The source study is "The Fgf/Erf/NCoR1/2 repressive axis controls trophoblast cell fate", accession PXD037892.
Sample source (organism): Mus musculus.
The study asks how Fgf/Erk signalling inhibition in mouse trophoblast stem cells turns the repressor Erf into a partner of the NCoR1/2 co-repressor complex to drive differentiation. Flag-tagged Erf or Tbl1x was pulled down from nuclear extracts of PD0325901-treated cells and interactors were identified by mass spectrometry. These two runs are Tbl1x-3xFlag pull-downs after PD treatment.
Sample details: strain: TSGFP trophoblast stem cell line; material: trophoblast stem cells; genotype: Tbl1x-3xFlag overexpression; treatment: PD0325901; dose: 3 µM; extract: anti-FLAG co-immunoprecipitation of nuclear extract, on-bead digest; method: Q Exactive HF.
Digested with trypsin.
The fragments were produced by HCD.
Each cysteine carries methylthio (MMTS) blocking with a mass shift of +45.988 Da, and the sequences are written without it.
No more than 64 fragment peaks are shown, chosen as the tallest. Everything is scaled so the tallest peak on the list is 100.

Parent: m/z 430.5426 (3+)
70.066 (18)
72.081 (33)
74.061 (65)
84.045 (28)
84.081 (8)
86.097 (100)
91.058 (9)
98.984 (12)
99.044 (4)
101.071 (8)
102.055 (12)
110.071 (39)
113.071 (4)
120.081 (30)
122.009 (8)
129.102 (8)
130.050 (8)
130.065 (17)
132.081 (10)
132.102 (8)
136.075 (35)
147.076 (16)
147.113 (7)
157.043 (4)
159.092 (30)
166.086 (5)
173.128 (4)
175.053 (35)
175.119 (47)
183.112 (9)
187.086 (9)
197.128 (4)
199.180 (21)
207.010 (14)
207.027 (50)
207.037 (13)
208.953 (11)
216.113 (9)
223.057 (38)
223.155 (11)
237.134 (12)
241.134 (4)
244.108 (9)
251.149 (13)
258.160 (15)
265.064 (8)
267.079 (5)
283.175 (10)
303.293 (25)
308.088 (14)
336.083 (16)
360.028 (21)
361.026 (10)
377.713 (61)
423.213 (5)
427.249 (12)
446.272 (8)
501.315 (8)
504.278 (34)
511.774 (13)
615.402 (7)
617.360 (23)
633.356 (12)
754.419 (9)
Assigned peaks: 175.119 y1, 504.278 y4, 617.360 y5, 754.419 y6, 377.713 y6^2, 427.249 y7^2, 511.774 y8-17^2, 74.061 a1, 223.057 a2, 223.155 HI-28 internal, 237.134 VH internal, 251.149 HI internal, 308.088 CW-28 internal, 336.083 CW internal, 423.213 WVH internal, 72.081 imm. V, 86.097 imm. L/I, 110.071 imm. H, 159.092 imm. W
Likeliest peptide: TCWVHITLDR - confident, 99%
PTMs: only the fixed ones; Elemental formula: C56H88N16O15S2; Calculated monoisotopic mass: 1288.6056 Da; Error: +0.2 ppm; Bond coverage: 5 of 9; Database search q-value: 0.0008; Residues whose order the peaks leave open: T1-W3, T7-D9